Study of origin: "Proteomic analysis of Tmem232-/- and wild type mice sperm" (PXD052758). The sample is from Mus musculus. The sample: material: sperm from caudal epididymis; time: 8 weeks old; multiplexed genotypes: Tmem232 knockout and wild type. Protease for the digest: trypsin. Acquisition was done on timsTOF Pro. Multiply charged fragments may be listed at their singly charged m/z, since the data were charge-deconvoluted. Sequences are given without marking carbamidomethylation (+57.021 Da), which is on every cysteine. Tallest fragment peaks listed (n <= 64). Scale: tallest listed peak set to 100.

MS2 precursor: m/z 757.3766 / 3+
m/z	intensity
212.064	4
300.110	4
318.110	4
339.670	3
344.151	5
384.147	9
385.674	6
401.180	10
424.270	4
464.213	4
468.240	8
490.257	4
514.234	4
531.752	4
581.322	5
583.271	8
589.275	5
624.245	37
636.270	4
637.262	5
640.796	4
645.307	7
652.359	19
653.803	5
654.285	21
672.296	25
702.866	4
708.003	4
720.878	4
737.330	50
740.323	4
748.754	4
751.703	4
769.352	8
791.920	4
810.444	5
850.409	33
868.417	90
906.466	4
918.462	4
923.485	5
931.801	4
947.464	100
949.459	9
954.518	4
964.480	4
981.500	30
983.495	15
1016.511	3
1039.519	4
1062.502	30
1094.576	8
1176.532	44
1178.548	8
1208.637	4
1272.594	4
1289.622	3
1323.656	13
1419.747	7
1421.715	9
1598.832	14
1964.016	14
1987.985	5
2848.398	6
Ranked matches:
1. WVDPSSPVLLNDPILCDMAK, firm, 99%
Formula: C101H160N24O31S2
Calculated mass: 2269.1123 Da
Precursor mass error: -1.9 ppm
Intensity explained: 71%
From protein: Aldo-keto reductase family 1, member C19 (Akr1c19, G3X9Y6)
Species: Mus musculus
Stretches of unproven order: W1-D3, P4-S6, D17-K20
Labelled peaks: {"int. DMA": 318.110, "b3": 401.180, "y4": 464.213, "int. PSSPV": 468.240, "y9++": 531.752, "y5": 624.245, "y11++": 645.307, "b6-H2O": 654.285, "b6": 672.296, "y6": 737.330, "precursor-NH3+++": 751.703, "b7": 769.352, "y7": 850.409, "b8": 868.417, "y8": 947.464, "b9": 981.500, "y9": 1062.502, "b10": 1094.576, "y10": 1176.532, "b11": 1208.637, "y11-NH3": 1272.594, "y11": 1289.622, "b12": 1323.656, "y14": 1598.832}